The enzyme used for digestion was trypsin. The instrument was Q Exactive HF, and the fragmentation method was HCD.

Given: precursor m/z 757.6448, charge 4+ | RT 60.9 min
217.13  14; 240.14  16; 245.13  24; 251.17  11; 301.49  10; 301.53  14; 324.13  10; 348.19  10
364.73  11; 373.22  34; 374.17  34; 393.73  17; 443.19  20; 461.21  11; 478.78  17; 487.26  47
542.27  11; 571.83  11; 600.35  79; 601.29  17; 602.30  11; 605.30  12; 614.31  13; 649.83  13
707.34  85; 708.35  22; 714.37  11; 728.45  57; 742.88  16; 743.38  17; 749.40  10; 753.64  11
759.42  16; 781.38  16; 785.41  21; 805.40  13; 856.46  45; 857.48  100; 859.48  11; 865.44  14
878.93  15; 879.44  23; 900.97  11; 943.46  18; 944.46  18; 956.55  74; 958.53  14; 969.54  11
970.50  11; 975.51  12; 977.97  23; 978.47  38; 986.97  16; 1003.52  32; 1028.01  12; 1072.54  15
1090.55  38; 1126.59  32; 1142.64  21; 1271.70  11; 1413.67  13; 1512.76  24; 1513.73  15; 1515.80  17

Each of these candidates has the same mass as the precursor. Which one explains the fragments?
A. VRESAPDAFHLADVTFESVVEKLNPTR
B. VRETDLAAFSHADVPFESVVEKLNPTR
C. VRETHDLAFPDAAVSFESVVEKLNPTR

Selected: B, VRETDLAAFSHADVPFESVVEKLNPTR. How many b and y ions match? 15 for A, 28 for B and 15 for C.

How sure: 99%
Marked peaks: int PF-CO at 217.13, int PF at 245.13, int HAD at 324.13, y6++ at 364.73, y3 at 373.22, int PFE at 374.17, y8++ at 478.78, y4 at 487.26, y10++ at 571.83, y5 at 600.35, b5 at 601.29, b11-H2O++ at 605.30, b11++ at 614.31, b12++ at 649.83, b13++ at 707.34, b6 at 714.37, y6 at 728.45, y13-H2O++ at 749.40, b7 at 785.41, b15++ at 805.40, b8 at 856.46, y7 at 857.48, b16++ at 878.93, y16++ at 900.97, b17++ at 943.46, y8 at 956.55, b18-H2O++ at 977.97, b18-NH3++ at 978.47, b18++ at 986.97, b9 at 1003.52, b19-NH3++ at 1028.01, b10-H2O at 1072.54, b10 at 1090.55, y10 at 1142.64, y11 at 1271.70, b13 at 1413.67, b14 at 1512.76, y13 at 1515.80